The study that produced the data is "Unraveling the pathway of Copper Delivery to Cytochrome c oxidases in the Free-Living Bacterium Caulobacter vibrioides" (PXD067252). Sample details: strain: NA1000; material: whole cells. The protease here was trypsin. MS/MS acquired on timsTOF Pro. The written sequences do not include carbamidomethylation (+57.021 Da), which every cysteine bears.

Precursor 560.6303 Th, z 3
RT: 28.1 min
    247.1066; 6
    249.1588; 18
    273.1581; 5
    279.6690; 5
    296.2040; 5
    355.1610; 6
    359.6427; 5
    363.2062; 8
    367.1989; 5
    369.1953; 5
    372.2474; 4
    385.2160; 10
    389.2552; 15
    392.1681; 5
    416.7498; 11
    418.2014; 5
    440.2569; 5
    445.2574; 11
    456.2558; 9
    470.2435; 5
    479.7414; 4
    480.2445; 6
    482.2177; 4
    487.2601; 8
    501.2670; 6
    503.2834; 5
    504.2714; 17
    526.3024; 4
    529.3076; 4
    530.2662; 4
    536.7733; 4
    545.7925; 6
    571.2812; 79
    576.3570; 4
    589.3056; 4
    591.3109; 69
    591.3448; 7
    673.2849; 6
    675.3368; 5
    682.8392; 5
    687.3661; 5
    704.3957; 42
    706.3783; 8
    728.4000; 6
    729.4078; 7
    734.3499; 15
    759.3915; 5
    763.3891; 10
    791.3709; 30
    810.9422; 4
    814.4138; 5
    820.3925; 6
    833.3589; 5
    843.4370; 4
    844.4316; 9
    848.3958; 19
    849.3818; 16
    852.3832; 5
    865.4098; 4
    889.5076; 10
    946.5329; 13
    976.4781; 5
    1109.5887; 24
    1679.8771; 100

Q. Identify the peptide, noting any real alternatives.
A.
1. RLDADYGGKISDTLR - 0.99

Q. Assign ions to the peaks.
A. 385.2160 is b(3), 389.2552 is y(3), 416.7498 is y(7)^2, 445.2574 is y(8)^2, 456.2558 is b(4), 479.7414 is b(9)-H2O^2, 487.2601 is y(4)-NH3, 504.2714 is y(4), 536.7733 is b(10)-NH3^2, 571.2812 is b(5), 591.3109 is y(5), 687.3661 is y(6)-NH3, 704.3957 is y(6), 734.3499 is b(6), 791.3709 is b(7), 820.3925 is a(8), 848.3958 is b(8), 889.5076 is y(8), 946.5329 is y(9), 976.4781 is b(9), 1109.5887 is y(10), 1679.8771 is p

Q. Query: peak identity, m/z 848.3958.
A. m/z 848.3958 is assigned as b(8), that is, the first 8 residues (RLDADYGG), charge 1+.